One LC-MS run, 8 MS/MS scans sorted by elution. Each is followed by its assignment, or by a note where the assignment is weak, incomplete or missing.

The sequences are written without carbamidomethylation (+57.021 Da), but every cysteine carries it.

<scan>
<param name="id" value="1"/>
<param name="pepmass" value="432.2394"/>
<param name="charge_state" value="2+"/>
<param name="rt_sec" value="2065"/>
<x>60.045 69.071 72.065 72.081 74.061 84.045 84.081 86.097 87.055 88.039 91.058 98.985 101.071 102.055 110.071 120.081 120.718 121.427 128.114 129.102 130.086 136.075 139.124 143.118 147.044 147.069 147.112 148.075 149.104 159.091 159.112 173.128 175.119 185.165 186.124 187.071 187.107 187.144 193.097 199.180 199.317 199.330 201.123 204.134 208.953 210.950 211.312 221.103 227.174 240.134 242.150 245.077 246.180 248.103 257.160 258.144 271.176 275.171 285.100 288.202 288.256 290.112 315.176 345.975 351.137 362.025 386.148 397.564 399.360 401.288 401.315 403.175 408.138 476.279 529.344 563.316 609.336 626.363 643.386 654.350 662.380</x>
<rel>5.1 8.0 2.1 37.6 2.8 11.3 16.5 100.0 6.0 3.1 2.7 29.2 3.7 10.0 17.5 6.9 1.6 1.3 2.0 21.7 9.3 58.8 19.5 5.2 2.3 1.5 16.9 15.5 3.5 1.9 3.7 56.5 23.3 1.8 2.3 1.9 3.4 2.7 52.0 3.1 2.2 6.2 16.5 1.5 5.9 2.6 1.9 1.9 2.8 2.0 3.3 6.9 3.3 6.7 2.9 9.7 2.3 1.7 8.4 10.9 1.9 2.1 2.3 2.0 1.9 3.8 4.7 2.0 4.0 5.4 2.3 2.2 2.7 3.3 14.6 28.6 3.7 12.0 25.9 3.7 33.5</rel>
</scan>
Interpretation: no peptide assigned

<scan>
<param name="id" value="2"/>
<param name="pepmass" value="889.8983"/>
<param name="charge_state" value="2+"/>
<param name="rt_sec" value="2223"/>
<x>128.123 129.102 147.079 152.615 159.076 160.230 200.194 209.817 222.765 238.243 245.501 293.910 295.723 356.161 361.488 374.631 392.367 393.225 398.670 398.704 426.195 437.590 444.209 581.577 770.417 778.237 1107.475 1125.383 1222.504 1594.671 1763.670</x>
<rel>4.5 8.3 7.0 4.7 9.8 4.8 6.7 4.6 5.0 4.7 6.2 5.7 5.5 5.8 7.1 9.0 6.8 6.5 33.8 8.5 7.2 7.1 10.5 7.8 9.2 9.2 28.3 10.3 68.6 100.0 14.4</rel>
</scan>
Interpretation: TGVDAIDGENSESVEEK
Estimated probability: 90%
Modifications: none
Stretches of unproven order: T1-G2, V3-A5, G8-K17
Labelled peaks: 129.102 y1-H2O, 159.076 b2, 426.195 b5-H2O, 444.209 b5, 1107.475 y10, 1222.504 y11

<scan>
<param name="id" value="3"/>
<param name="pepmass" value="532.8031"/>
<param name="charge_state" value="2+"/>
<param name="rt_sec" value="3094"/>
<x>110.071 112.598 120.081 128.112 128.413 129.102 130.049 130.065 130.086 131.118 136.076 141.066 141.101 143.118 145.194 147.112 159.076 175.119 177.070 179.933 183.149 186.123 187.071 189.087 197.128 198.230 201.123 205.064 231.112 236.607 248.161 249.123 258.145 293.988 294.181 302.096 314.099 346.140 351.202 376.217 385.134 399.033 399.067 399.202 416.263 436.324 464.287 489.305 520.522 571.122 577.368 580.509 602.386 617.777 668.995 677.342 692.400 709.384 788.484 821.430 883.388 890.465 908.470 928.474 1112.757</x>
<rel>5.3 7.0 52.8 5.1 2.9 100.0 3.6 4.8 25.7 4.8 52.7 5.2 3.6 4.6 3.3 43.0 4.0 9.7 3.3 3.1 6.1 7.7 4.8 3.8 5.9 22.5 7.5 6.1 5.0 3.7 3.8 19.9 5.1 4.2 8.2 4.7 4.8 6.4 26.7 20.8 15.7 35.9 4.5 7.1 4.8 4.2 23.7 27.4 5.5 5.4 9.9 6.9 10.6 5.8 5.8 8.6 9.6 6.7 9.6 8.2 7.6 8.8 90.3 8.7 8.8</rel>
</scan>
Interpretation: EFSVLLTQK
Estimated probability: 90%
Modifications: none
Stretches of unproven order: E1-F2, S3-V4, T7-Q8
Labelled peaks: 120.081 immonium F, 129.102 y1-H2O, 130.086 y1-NH3, 147.112 y1, 249.123 a2, 258.145 y2-NH3, 346.140 b3-H2O, 376.217 y3, 489.305 y4, 602.386 y5, 788.484 y7
Another precursor seems to contribute: M(ox)GEDLKSEDILGFK/3 at m/z 533.26, with 205.064 b2, 294.181 y2, 351.202 y3, 464.287 y4, 577.368 y5, 692.400 y6, 908.470 y8

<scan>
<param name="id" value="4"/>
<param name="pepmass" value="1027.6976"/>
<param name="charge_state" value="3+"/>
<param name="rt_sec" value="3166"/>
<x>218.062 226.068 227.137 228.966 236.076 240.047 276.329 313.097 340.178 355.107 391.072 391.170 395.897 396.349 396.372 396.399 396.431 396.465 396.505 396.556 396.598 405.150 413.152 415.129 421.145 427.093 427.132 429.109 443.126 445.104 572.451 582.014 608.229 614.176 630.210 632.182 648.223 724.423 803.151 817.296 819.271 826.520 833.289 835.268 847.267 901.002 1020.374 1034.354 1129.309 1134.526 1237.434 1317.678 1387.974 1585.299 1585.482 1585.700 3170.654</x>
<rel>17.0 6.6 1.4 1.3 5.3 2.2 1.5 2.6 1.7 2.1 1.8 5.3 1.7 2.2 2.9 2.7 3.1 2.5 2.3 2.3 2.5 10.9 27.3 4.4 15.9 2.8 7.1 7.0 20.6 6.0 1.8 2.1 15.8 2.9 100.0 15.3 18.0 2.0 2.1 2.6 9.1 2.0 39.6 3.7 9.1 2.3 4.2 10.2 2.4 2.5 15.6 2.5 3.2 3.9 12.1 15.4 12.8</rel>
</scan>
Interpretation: no confident match

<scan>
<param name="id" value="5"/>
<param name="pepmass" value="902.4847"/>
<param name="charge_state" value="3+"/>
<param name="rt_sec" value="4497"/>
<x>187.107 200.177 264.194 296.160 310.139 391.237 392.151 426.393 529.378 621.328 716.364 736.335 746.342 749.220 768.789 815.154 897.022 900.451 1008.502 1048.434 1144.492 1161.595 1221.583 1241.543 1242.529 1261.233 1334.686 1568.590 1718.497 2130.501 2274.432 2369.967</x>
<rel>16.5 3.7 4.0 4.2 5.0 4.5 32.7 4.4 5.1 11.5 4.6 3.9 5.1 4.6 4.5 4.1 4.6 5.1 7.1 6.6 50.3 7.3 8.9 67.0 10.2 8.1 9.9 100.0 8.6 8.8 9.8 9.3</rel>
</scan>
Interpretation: no confident match

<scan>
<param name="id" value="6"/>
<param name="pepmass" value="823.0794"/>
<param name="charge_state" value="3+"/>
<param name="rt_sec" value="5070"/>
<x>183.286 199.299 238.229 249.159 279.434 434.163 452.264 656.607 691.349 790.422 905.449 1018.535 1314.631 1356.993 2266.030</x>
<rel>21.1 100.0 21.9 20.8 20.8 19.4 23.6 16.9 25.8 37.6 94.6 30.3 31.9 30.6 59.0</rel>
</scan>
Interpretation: IYPEEMIQTGISSIDVMNSIAR
Estimated probability: 60%
Labelled peaks: 249.159 a2, 691.349 y6, 790.422 y7, 905.449 y8, 1018.535 y9

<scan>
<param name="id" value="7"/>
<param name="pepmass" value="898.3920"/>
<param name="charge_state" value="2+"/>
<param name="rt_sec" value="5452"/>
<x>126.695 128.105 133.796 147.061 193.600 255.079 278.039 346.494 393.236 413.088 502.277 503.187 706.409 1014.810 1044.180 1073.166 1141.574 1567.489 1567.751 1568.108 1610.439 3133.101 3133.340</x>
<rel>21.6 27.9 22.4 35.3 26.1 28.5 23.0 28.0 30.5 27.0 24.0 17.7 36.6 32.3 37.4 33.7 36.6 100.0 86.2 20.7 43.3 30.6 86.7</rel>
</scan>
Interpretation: not identified

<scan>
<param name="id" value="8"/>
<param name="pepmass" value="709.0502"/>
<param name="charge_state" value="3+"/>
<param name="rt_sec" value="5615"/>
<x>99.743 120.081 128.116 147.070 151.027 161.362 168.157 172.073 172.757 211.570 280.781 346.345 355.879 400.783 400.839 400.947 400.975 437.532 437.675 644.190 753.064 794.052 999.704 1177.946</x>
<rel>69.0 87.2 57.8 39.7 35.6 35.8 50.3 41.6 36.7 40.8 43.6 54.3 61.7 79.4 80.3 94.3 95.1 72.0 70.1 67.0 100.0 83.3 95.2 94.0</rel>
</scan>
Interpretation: unidentified

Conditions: Origin (species): Schistosoma mansoni. The sample: material: esophageal fragment of adult worm; time: adult, 45 days after mouse infection. The sample was digested using trypsin. Tandem mass spectra were obtained on Q Exactive HF.